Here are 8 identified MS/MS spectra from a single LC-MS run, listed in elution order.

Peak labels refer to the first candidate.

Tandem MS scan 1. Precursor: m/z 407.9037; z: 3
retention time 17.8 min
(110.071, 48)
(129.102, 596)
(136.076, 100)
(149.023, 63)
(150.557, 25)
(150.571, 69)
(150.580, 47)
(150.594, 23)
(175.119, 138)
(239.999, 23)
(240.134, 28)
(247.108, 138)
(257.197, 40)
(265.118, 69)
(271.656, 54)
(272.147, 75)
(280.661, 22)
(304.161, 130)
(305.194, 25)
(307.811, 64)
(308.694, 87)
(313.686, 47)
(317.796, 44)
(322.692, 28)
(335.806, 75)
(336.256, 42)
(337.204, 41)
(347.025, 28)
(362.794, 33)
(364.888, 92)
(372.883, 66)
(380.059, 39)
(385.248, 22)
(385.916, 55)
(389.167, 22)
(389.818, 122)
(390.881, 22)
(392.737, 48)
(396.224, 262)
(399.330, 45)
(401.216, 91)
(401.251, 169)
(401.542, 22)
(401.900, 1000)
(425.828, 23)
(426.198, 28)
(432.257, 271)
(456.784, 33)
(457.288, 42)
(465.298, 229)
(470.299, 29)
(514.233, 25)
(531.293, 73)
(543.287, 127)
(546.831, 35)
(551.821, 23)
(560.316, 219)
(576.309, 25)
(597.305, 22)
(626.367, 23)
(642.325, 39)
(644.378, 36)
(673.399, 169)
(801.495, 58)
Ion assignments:
- prec-H2O(3+), 401.900
- y(3), 432.257
- y(7)(2+), 465.298
- y(4), 560.316
- y(6)(2+), 401.251
- y(5), 673.399
- y(1), 175.119
- y(2), 304.161
- y(4)-NH3, 543.287
- imm Y, 136.076
- y(8)(3+), 364.888
- y(4)-NH3(2+), 272.147
- b(4)-H2O, 531.293
- a(2), 265.118
- y(6), 801.495
- y(4)-H2O(2+), 271.656
- y(6)-NH3(2+), 392.737
- y(5)(2+), 337.204
- internal-KK, 257.197
- b(5)-H2O, 644.378
- y(8)(2+), 546.831
- y(7)-NH3(2+), 456.784
- b(5)-H2O(2+), 322.692
- y(4)(2+), 280.661
Interpretation: EYKKIQKER, confident
Calculated mass: 1220.6877 Da
Error: +1.3 ppm
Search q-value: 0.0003
Neutral mass: 1220.689 Da

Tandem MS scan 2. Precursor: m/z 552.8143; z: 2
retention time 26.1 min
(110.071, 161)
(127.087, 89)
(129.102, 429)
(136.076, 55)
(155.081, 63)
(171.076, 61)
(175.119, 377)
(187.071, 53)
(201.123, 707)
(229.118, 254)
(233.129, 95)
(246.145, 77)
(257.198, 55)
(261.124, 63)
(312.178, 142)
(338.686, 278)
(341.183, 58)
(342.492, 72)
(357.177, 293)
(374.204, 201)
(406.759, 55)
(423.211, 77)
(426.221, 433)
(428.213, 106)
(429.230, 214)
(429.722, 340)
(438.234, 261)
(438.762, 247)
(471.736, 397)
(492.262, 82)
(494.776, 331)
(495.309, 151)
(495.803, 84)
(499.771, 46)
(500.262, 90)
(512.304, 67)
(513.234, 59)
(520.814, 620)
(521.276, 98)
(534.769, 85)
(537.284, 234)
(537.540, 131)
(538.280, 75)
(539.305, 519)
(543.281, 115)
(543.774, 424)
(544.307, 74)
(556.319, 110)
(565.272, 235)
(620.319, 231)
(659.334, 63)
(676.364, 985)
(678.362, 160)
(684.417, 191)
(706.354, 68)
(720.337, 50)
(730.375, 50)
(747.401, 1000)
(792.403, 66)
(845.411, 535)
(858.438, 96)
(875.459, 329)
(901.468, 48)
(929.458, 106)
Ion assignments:
- a(2), 201.123
- prec-CH4SO(2+), 520.814
- y(1), 175.119
- b(2), 229.118
- y(7)(2+), 438.762
- y(5), 620.319
- y(6)-CH4SO, 684.417
- y(8)(2+), 495.309
- y(5)-CH4SO, 556.319
- y(4), 492.262
- prec-NH3(2+), 544.307
- y(7)-CH4SO(2+), 406.759
Interpretation: DLKKQIM[+15.9949]GR, confident
Calculated mass: 1103.6121 Da
Error: +1.7 ppm
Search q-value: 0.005
Neutral mass: 1103.614 Da
Probably mixed in: DLQAHINHR/2 at m/z 552.29, with y(2) 312.178, b(3) 357.177, y(3) 426.221, b(4) 428.213, y(4) 539.305, b(5) 565.272, y(5) 676.364, b(6) 678.362, y(6) 747.401, b(7) 792.403, y(7) 875.459, b(8) 929.458

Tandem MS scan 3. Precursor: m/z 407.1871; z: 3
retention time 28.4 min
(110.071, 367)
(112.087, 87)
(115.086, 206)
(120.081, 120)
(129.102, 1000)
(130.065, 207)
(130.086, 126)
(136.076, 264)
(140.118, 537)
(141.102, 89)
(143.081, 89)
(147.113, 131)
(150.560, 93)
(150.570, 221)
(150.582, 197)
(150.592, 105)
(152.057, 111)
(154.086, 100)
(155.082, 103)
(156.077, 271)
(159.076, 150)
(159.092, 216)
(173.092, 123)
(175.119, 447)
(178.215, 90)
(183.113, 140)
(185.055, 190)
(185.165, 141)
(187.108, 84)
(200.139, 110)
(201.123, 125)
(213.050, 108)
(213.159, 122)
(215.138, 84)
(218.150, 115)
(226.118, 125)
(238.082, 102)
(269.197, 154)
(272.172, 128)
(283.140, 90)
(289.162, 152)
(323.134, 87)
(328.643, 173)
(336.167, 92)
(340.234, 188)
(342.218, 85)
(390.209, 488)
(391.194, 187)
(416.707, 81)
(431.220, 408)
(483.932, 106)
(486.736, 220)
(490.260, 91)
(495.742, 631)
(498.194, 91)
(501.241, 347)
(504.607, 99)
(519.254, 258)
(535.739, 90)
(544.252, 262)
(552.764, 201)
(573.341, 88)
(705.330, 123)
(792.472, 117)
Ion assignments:
- y(7)(2+), 495.742
- y(3), 390.209
- y(1), 175.119
- y(6)(2+), 431.220
- y(4)-H2O, 501.241
- y(8)-NH3(2+), 544.252
- y(4), 519.254
- y(7)-H2O(2+), 486.736
- imm W, 159.092
- y(8)(2+), 552.764
- y(2), 289.162
- y(5), 705.330
- b(2)-NH3, 213.050
- b(4)-NH3, 498.194
- imm R-NH3, 112.087
Interpretation: DNERWETNR, confident
Calculated mass: 1218.5378 Da
Error: +1.4 ppm
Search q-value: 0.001
Neutral mass: 1218.539 Da

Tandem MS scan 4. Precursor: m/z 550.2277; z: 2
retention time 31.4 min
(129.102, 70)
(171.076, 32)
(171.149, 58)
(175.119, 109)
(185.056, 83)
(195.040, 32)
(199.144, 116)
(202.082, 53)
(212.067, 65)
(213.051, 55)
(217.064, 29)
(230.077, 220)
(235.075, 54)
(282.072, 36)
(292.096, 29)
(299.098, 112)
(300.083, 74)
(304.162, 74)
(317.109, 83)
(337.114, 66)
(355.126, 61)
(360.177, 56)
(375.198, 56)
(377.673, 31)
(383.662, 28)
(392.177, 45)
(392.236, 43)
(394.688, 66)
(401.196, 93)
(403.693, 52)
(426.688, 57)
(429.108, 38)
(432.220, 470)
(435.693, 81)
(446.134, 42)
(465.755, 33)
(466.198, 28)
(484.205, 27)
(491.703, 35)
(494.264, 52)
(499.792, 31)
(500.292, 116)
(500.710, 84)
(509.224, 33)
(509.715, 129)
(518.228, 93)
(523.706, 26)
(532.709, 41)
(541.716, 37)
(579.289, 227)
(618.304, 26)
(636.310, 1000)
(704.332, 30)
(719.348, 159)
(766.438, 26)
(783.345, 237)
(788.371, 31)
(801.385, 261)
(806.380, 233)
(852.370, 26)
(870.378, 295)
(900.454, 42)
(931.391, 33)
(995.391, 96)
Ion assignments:
- y(6), 636.310
- y(4), 432.220
- y(8), 870.378
- y(7), 783.345
- y(8)-CH4SO, 806.380
- y(5), 579.289
- b(2), 230.077
- y(7)-CH4SO, 719.348
- b(3)-H2O, 299.098
- y(1), 175.119
- prec-CH4SO(2+), 518.228
- b(3), 317.109
- y(8)(2+), 435.693
- b(3)-NH3, 300.083
- y(2), 304.162
- b(2)-H2O, 212.067
- y(8)-H2O(2+), 426.688
- y(3), 375.198
- y(7)-CH4SO(2+), 360.177
- b(2)-NH3, 213.051
- internal-SM[+15.9949], 235.075
- a(2), 202.082
- y(8)-CH4SO(2+), 403.693
- y(7)(2+), 392.177
- b(4)-H2O, 446.134
- prec-NH3(2+), 541.716
- internal-SM[+15.9949]-H2O, 217.064
- internal-SM[+15.9949]G, 292.096
- y(7)-NH3(2+), 383.662
- y(9)-NH3(2+), 484.205
- y(8)-H2O, 852.370
- y(6)-H2O, 618.304
Interpretation: DNSM[+15.9949]GFGAER, confident
Calculated mass: 1098.4400 Da
Error: +0.7 ppm
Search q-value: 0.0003
Neutral mass: 1098.441 Da

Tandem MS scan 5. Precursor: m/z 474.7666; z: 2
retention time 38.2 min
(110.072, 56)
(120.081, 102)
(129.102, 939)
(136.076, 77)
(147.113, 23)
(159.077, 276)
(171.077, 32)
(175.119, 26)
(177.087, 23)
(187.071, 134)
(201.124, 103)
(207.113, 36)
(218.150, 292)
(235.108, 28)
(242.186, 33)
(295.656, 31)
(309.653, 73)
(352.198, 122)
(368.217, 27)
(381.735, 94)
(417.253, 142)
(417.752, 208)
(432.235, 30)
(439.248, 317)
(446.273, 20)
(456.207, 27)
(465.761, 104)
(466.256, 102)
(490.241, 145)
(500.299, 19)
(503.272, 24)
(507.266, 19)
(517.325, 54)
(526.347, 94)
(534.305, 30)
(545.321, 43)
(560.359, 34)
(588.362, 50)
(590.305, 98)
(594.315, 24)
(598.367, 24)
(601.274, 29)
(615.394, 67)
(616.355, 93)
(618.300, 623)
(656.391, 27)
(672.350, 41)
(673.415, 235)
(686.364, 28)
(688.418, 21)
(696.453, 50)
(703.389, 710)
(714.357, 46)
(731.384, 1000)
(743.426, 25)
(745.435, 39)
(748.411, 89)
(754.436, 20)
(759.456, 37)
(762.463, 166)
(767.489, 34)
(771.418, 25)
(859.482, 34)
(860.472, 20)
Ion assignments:
- b(6), 731.384
- a(6), 703.389
- b(5), 618.300
- y(2), 218.150
- a(2), 159.077
- y(6), 762.463
- b(4), 490.241
- y(7)(2+), 417.253
- b(2), 187.071
- prec-H2O(2+), 465.761
- y(2)-NH3, 201.124
- prec-NH3(2+), 466.256
- imm F, 120.081
- a(5), 590.305
- y(6)(2+), 381.735
- internal-RQIK, 526.347
- b(5)(2+), 309.653
- y(5), 615.394
- b(6)-NH3, 714.357
- internal-FRQI, 545.321
- y(6)-NH3, 745.435
- b(7), 859.482
- internal-IK, 242.186
- internal-FRQ, 432.235
- b(5)-NH3, 601.274
- internal-AFRQ, 503.272
- y(5)-NH3, 598.367
Interpretation: DAFRQIKA, confident
Calculated mass: 947.5189 Da
Error: -0.2 ppm
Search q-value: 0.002
Neutral mass: 947.519 Da

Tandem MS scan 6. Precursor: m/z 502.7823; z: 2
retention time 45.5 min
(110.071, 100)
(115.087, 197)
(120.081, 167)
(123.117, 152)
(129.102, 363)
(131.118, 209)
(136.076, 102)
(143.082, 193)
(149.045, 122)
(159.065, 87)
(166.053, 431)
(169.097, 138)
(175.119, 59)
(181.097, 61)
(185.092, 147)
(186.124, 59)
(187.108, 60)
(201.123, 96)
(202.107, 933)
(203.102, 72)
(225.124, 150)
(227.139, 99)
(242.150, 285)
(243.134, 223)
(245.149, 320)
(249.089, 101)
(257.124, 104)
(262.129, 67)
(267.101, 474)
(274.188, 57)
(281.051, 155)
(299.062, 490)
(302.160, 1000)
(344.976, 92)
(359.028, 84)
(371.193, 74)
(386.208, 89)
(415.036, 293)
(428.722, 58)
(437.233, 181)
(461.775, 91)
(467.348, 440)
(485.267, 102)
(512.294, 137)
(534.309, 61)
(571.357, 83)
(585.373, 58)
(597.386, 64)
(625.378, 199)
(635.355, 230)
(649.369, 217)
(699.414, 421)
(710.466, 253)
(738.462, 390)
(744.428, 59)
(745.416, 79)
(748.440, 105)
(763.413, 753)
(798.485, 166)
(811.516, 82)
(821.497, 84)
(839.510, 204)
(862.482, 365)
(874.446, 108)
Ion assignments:
- y(6), 763.413
- y(6)-CH4SO, 699.414
- b(2), 242.150
- y(5), 635.355
- y(7)-H2O(2+), 437.233
- b(2)-NH3, 225.124
- y(7)-NH3, 874.446
- y(5)-CH4SO, 571.357
- y(4), 534.309
- y(2), 274.188
Interpretation: LQQTM[+15.9949]LRV, probable
Calculated mass: 1003.5485 Da
Error: +1.6 ppm
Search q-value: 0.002
Neutral mass: 1003.550 Da

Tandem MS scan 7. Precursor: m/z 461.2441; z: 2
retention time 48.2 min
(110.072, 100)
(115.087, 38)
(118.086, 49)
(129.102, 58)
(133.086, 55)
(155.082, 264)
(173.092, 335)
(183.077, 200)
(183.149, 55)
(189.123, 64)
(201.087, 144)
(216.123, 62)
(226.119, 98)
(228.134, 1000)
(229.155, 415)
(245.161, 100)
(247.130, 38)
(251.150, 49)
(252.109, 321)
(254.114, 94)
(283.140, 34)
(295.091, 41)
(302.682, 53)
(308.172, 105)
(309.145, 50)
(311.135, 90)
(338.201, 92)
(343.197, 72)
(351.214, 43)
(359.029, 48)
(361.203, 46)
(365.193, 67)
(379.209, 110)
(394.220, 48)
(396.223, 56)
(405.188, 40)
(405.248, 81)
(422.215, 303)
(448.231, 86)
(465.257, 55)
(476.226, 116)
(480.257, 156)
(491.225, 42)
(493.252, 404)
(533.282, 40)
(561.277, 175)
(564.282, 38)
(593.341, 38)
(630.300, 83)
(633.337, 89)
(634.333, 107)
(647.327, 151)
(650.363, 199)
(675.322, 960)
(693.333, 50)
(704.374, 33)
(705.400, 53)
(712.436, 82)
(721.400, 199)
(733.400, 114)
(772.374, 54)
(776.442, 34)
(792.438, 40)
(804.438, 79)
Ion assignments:
- b(7)-H2O, 675.322
- y(2), 229.155
- a(2), 173.092
- internal-HN, 252.109
- internal-GIHN, 422.215
- b(2)-H2O, 183.077
- y(7), 721.400
- y(6), 650.363
- b(6)-H2O, 561.277
- y(4), 480.257
- b(2), 201.087
- internal-AGIH, 379.209
- internal-GIH, 308.172
- imm H, 110.072
- b(3)-H2O, 254.114
- b(4)-H2O, 311.135
- y(6)-NH3, 633.337
- y(3), 343.197
- internal-IHN, 365.193
- b(8)-H2O, 772.374
- b(7), 693.333
- internal-IH, 251.150
- y(7)(2+), 361.203
- y(8), 792.438
- y(5), 593.341
- y(7)-NH3, 704.374
Interpretation: EAAGIHNPL, confident
Calculated mass: 920.4716 Da
Error: +2.2 ppm
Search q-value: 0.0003
Neutral mass: 920.474 Da

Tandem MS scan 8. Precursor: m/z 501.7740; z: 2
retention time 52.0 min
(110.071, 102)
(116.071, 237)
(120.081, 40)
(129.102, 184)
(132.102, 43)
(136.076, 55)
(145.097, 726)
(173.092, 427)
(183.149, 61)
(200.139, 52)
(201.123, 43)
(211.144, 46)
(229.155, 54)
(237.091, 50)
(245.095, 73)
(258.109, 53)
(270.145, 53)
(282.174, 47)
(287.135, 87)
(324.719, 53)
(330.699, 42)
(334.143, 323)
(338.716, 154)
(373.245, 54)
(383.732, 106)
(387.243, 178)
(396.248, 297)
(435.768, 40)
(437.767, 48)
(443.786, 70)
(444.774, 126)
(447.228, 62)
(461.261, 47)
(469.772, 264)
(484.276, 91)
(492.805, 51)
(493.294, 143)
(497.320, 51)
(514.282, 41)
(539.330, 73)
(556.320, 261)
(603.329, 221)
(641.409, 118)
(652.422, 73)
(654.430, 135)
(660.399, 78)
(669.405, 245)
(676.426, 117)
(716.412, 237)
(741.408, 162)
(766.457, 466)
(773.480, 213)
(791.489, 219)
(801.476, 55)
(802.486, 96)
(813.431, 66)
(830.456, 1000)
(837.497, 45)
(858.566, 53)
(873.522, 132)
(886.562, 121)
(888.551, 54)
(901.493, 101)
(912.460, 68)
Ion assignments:
- y(7), 830.456
- a(2), 145.097
- b(7), 766.457
- b(2), 173.092
- y(3), 334.143
- prec-CH4SO(2+), 469.772
- b(5), 556.320
- b(6), 669.405
- y(6), 716.412
- y(5), 603.329
- a(6), 641.409
- b(7)(2+), 383.732
- y(8), 901.493
- b(3), 287.135
- internal-PM[+15.9949], 245.095
- y(5)-CH4SO, 539.330
- y(7)-NH3, 813.431
- y(4), 447.228
- internal-LP-CO, 183.149
- y(3)-CH4SO, 270.145
- internal-NLRL, 497.320
- y(2), 237.091
- internal-LP, 211.144
- y(8)-CH4SO, 837.497
- internal-RLPM[+15.9949], 514.282
Interpretation: TANLRLPM[+15.9949]A, confident
Calculated mass: 1001.5328 Da
Error: +0.6 ppm
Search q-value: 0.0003
Neutral mass: 1001.533 Da

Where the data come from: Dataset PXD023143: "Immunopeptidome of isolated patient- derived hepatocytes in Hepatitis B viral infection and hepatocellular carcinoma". Taxon: Homo sapiens. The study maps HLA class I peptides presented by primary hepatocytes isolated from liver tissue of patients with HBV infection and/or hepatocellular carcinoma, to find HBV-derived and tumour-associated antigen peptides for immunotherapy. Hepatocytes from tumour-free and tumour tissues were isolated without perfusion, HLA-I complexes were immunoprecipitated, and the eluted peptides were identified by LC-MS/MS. Recorded for this sample: extract: HLA-I bound peptides (immunoprecipitation). No digest: the peptides were measured without adding a protease. MS/MS on Orbitrap Fusion Lumos, fragmentation by HCD.